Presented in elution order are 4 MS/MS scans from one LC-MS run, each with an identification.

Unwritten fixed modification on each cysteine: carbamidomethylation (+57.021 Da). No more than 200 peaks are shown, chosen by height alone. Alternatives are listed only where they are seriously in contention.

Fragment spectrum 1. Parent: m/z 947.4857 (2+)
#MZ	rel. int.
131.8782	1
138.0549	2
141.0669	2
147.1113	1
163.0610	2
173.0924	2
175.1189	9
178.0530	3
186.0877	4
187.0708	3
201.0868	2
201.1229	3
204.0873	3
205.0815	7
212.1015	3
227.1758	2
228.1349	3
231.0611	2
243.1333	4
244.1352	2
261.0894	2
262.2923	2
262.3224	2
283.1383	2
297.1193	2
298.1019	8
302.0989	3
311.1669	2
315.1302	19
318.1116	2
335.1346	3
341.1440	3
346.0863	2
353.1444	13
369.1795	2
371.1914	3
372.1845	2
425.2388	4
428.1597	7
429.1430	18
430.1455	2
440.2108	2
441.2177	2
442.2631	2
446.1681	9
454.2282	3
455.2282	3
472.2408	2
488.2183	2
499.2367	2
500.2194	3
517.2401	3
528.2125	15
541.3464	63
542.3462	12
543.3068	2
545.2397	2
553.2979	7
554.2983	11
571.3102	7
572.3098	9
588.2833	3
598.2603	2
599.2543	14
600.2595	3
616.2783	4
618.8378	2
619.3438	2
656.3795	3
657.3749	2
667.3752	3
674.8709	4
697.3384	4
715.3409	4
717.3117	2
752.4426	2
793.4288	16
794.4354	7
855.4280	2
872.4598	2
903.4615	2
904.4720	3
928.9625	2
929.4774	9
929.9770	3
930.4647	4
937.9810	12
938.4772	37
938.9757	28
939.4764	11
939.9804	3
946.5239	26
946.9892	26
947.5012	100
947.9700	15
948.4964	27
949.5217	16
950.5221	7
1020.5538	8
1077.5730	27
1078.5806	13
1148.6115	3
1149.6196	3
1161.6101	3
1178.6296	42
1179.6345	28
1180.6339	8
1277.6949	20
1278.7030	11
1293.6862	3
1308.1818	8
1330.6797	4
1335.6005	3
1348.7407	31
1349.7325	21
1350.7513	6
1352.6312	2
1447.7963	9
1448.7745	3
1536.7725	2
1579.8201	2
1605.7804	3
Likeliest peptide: QGEMVAVTGAGVHDGPVLR isolated at M+1
Probability: 99%
Runners-up: -
Modified residues: none
Chemical formula: C80H133N25O26S
Share of listed intensity explained: 62%
Bond coverage: 14 of 18
Organism: Nematostella vectensis
Marked peaks:
  175.12 y1
  186.09 b2
  187.07 internal GE
  201.12 internal VT
  228.13 internal AGV
  261.09 internal EM
  297.12 b3-18
  298.10 b3-17
  315.13 b3
  318.11 internal GEM
  369.18 internal DGPV
  428.16 b4-18
  429.14 b4-17
  430.15 b4-17 iso1
  446.17 b4
  528.21 b5-17
  541.35 y5
  542.35 y5 iso1
  545.24 b5
  588.28 a6
  598.26 b6-18
  599.25 b6-17
  600.26 b6-17 iso1
  616.28 b6
  656.38 y6
  674.87 y14^2
  697.34 b7-18
  715.34 b7
  793.43 y7
  794.44 y7 iso1
  937.98 p-18^2
  938.48 p-17^2
  938.98 p-17^2 iso1
  939.48 p-17^2 iso2
  939.98 p-17^2 iso3
  946.99 p^2
  949.52 y9
  950.52 y9 iso1
  1020.55 y10
  1077.57 y11
  1078.58 y11 iso1
  1161.61 y12-17
  1178.63 y12
  1179.63 y12 iso1
  1180.63 y12 iso2
  1277.69 y13
  1278.70 y13 iso1
  1335.60 b14-17
  1348.74 y14
  1349.73 y14 iso1
  1352.63 b14
  1447.80 y15
  1605.78 b17

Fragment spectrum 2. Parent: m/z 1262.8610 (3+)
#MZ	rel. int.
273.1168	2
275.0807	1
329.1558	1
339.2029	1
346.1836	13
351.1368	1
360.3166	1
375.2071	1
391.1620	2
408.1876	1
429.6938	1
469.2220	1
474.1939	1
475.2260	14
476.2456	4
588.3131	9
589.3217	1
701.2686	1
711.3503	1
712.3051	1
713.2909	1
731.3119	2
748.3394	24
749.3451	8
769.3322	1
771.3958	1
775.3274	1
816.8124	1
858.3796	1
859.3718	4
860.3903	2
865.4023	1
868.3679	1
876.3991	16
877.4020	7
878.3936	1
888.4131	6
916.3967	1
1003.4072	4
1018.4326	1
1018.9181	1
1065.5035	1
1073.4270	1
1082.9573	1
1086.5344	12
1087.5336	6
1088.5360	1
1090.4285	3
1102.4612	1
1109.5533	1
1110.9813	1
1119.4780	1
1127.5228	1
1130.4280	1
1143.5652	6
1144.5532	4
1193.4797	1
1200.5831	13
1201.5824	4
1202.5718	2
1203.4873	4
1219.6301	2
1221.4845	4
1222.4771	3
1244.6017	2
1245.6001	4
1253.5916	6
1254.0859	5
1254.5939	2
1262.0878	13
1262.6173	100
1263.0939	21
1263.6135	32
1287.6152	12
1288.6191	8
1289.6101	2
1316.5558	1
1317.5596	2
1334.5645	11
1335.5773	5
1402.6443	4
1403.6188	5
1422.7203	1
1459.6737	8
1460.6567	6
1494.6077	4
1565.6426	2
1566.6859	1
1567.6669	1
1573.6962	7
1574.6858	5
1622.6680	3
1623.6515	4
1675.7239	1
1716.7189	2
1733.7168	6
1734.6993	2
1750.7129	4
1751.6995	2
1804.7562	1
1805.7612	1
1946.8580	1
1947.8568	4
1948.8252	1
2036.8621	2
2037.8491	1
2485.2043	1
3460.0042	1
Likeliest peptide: TNGYSVDEHSMICAGGAGSSACNGDSGGPLQCLENGR isolated at M+1
Probability: 99%
Runners-up: -
Modified residues: only the fixed ones
Chemical formula: C148H233N49O60S4
Share of listed intensity explained: 48%
Bond coverage: 24 of 36
Organism: Nematostella vectensis
Marked peaks:
  273.12 b3
  275.08 internal CN
  329.16 y3-17
  339.20 internal PLQ
  346.18 y3
  429.69 y7-18^2
  469.22 internal HSMI
  475.23 y4
  588.31 y5
  589.32 y5 iso1
  731.31 y6-17
  748.34 y6
  749.35 y6 iso1
  858.38 y7-18
  859.37 y7-17
  876.40 y7
  877.40 y7 iso1
  1003.41 b9
  1018.43 y20^2
  1073.43 b10-17
  1086.53 y9
  1087.53 y9 iso1
  1088.54 y9 iso2
  1090.43 b10
  1102.46 y23-17^2
  1110.98 y23^2
  1143.57 y10
  1200.58 y11
  1201.58 y11 iso1
  1203.49 b11-18
  1221.48 b11
  1287.62 y12
  1288.62 y12 iso1
  1316.56 b12-18
  1317.56 b12-17
  1334.56 b12
  1335.58 b12 iso1
  1402.64 y13
  1459.67 y14
  1494.61 b13
  1565.64 b14
  1573.70 y15
  1622.67 b15
  1623.65 y32-17^2
  1675.72 y33^2
  1716.72 y16-17
  1733.72 y16
  1750.71 b17
  1804.76 y17
  1805.76 y17 iso1

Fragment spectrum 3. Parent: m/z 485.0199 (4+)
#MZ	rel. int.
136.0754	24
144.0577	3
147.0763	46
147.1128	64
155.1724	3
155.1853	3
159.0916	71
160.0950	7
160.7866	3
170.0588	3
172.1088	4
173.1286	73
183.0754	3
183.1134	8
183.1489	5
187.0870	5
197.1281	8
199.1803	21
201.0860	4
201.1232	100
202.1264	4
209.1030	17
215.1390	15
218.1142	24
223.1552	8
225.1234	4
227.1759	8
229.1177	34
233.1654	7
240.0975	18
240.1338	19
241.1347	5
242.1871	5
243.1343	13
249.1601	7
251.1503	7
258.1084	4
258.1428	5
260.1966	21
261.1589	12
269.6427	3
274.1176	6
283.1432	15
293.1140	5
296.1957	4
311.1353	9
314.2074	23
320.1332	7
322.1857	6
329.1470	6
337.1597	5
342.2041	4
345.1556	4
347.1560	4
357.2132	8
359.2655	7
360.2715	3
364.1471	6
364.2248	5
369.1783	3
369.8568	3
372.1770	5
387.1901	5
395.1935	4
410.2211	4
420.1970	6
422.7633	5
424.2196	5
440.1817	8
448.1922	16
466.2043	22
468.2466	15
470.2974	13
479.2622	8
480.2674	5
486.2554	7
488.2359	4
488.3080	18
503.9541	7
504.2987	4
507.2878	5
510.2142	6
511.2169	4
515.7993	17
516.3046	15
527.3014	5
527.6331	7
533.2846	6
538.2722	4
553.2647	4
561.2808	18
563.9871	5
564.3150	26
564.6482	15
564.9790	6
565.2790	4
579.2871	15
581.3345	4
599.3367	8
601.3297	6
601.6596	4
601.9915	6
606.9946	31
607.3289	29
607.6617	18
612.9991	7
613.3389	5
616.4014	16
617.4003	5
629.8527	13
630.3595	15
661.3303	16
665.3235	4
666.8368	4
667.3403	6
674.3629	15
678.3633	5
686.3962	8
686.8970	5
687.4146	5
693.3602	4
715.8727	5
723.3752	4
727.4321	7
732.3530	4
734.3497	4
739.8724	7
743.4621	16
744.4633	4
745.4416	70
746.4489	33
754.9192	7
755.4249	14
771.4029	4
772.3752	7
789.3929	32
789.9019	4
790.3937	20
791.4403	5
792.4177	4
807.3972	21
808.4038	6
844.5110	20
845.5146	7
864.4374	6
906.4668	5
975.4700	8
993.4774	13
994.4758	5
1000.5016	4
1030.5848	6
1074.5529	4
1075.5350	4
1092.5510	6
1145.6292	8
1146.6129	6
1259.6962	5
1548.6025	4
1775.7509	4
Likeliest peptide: VEQAHIIDWVEKEVIK isolated at M+1
Probability: 99%
Runners-up: -
Modified residues: none
Chemical formula: C89H142N22O26
Share of listed intensity explained: 55%
Bond coverage: 15 of 15
Organism: Nematostella vectensis
Marked peaks:
  147.11 y1
  159.09 imm. W
  160.10 imm. W iso1
  199.18 internal II-28
  201.12 a2
  202.13 a2 iso1
  209.10 internal AH
  223.16 internal HI-28
  227.18 internal II
  229.12 b2
  240.10 internal EQ-18
  240.13 internal EK-18
  241.13 internal EK-18 iso1
  242.19 y2-18
  251.15 internal HI
  258.11 internal EQ
  258.14 internal EK
  260.20 y2
  283.14 b5^2
  311.14 internal EQA-18
  322.19 internal AHI
  329.15 internal EQA
  337.16 internal QAH
  342.20 internal IID
  357.21 internal VEK
  359.27 y3
  360.27 y3 iso1
  364.22 y6-18^2
  369.18 internal EKE-18
  387.19 internal EKE
  422.76 y7^2
  466.20 internal EQAH
  470.30 y4-18
  479.26 internal HIID
  480.27 internal HIID iso1
  486.26 internal VEKE
  488.31 y4
  507.29 y8-17^2
  515.80 y8^2
  516.30 y8^2 iso1
  527.30 y13^3
  527.63 y13^3 iso1
  538.27 b9-17^2
  564.32 y9-18^2
  565.28 b5
  613.00 y15^3
  613.34 y15^3 iso1
  616.40 y5
  617.40 y5 iso1
  629.85 y10^2
  630.36 y10^2 iso1
  661.33 b6-17
  678.36 b6
  686.40 y11^2
  686.90 y11^2 iso1
  715.87 b12-18^2
  727.43 y6-18
  745.44 y6
  746.45 y6 iso1
  754.92 y12^2
  755.42 y12^2 iso1
  789.39 b13^2
  789.90 b13^2 iso1
  791.44 b7
  844.51 y7
  845.51 y7 iso1
  906.47 b8
  1030.58 y8
  1074.55 b9-18
  1075.54 b9-17
  1092.55 b9
  1145.63 y9

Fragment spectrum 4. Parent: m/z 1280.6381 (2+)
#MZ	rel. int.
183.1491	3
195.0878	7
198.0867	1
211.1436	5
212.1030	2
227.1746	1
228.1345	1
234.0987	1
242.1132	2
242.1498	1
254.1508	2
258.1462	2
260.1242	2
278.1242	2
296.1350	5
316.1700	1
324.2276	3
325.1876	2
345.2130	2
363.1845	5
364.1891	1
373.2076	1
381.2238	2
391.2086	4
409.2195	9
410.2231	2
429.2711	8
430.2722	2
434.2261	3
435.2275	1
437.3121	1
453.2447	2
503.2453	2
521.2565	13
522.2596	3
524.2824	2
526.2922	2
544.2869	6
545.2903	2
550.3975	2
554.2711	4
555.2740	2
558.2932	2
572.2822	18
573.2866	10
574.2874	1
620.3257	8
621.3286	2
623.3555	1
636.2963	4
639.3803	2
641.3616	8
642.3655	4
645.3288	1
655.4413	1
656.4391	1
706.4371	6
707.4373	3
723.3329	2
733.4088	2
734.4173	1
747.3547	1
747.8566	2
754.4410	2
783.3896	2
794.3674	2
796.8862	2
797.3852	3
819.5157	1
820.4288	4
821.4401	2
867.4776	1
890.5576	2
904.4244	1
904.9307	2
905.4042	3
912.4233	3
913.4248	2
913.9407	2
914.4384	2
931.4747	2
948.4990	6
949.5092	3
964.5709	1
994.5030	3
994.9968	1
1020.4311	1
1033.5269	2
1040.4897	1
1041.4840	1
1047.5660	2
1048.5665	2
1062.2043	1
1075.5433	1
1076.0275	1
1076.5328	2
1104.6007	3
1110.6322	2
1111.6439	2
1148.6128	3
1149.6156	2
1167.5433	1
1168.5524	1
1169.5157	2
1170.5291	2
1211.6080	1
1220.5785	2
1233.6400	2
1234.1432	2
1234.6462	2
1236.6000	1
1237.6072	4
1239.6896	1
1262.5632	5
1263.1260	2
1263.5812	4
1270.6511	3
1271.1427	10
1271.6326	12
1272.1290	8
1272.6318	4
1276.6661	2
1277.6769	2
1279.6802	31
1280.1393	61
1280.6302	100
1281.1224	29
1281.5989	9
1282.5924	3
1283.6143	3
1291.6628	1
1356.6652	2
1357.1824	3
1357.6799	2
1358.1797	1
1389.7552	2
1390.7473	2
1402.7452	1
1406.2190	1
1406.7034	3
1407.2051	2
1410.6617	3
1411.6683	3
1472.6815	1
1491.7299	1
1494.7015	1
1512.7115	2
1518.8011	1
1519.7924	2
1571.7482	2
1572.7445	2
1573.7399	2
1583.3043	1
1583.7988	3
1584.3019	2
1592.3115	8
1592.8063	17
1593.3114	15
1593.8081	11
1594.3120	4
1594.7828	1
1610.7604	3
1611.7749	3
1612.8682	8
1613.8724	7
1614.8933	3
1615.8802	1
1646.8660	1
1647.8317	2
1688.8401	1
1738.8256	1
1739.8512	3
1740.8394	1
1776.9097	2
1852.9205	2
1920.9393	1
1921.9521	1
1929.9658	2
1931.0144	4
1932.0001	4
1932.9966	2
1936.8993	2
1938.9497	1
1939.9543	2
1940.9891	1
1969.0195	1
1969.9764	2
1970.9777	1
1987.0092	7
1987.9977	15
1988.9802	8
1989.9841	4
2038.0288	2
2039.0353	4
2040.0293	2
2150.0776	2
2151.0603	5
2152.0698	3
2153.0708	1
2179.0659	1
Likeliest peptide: HGTIYPNEQELQ[Deamidated]TVQSIVSASEK isolated at M+1
Probability: 85%
Runners-up: -
Modified residues: deamidation on Q12
Chemical formula: C110H175N29O41
Share of listed intensity explained: 54%
Bond coverage: 18 of 22
Organism: Nematostella vectensis
Marked peaks:
  195.09 b2
  212.10 internal PN
  228.13 internal VQ
  258.15 y2-18
  278.12 b3-18
  296.14 b3
  363.18 y3
  364.19 y3 iso1
  381.22 a4
  391.21 b4-18
  409.22 b4
  410.22 b4 iso1
  434.23 y4
  435.23 internal GTIY
  503.25 y5-18
  521.26 y5
  522.26 y5 iso1
  544.29 a5
  545.29 a5 iso1
  554.27 b5-18
  555.27 b5-18 iso1
  572.28 b5
  573.29 b5 iso1
  574.29 b5 iso2
  620.33 y6
  621.33 y6 iso1
  733.41 y7
  734.42 y7 iso1
  747.86 b13-18^2
  783.39 b7
  797.39 b14-18^2
  820.43 y8
  904.93 b16-18^2
  905.40 b16-17^2
  912.42 b8
  913.42 b8 iso1
  913.94 b16^2
  914.44 b16^2 iso1
  931.47 y9-17
  948.50 y9
  949.51 y9 iso1
  994.50 y18^2
  995.00 y18^2 iso1
  1040.49 b9
  1041.48 b9 iso1
  1047.57 y10
  1048.57 y10 iso1
  1076.03 y19^2
  1076.53 y19^2 iso1
  1148.61 y11
  1149.62 y11 iso1
  1169.52 b10
  1170.53 b10 iso1
  1211.61 y22^2
  1271.14 p-18^2
  1280.14 p^2
  1280.63 p^2 iso1
  1281.12 p^2 iso2
  1390.75 y13
  1411.67 b12
  1494.70 b13-18
  1512.71 b13
  1519.79 y14
  1611.77 b14
  1647.83 y15
  1739.85 b15
  1776.91 y16
  1969.98 y18-18
  1970.98 y18-18 iso1
  1988.00 y18
  2039.04 b18
  2040.03 b18 iso1
  2151.06 y19
  2152.07 y19 iso1
  2153.07 y19 iso2
  2179.07 b20-18

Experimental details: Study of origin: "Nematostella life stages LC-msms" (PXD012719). Sampled organism(s): Nematostella vectensis. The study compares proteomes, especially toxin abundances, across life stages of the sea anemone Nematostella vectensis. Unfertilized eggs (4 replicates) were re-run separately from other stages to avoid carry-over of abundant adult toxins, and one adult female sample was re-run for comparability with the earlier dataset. Peptides were produced with trypsin as the protease. MS/MS on Q Exactive, fragmentation by HCD.